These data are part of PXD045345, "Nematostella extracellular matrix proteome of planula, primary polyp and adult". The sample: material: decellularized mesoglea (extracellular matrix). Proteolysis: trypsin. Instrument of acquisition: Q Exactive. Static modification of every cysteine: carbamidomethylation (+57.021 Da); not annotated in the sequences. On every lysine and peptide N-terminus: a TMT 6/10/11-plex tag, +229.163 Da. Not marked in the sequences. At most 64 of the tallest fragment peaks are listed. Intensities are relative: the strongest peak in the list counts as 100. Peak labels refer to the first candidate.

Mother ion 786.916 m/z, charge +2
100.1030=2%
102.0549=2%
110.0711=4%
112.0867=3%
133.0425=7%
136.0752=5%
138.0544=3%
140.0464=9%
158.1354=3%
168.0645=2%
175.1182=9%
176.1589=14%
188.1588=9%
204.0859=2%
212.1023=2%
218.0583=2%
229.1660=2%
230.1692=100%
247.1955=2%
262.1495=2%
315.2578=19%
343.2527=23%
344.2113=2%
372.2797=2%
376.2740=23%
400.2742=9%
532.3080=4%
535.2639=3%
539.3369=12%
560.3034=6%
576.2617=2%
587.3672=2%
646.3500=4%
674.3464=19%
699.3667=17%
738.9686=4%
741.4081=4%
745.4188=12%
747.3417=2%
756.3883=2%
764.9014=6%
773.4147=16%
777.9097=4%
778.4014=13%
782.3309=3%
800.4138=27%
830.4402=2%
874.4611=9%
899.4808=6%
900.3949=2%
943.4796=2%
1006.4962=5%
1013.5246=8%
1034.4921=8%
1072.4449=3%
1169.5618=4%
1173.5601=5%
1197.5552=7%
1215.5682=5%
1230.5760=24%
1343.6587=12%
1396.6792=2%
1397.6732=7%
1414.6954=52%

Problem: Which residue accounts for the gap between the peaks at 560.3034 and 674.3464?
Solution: The gap equals 114.0430 and corresponds to asparagine (N), which has a residue mass of 114.0429.

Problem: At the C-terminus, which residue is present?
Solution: Lysine, symbol K.

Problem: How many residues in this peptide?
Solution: Peptide length = 9 residues.

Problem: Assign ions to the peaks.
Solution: 133.0425 imm. C(cam), 136.0752 imm. Y, 218.0583 internal GC, 230.1692 tag ion, 315.2578 a1, 343.2527 b1, 372.2797 a2, 376.2740 y1, 400.2742 b2, 532.3080 a3, 539.3369 y2, 560.3034 b3, 646.3500 a4, 674.3464 b4, 699.3667 y3, 745.4188 a5, 756.3883 b5-17, 773.4147 b5, 777.9097 prec-18^2, 778.4014 prec-17^2, 800.4138 y4, 874.4611 b6, 899.4808 y5, 1006.4962 a7, 1013.5246 y6, 1034.4921 b7, 1169.5618 a8, 1173.5601 y7, 1197.5552 b8, 1230.5760 y8

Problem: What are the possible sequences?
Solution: LGCNVTCYK (very strong, 99%)

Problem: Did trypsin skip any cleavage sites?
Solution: The peptide contains none.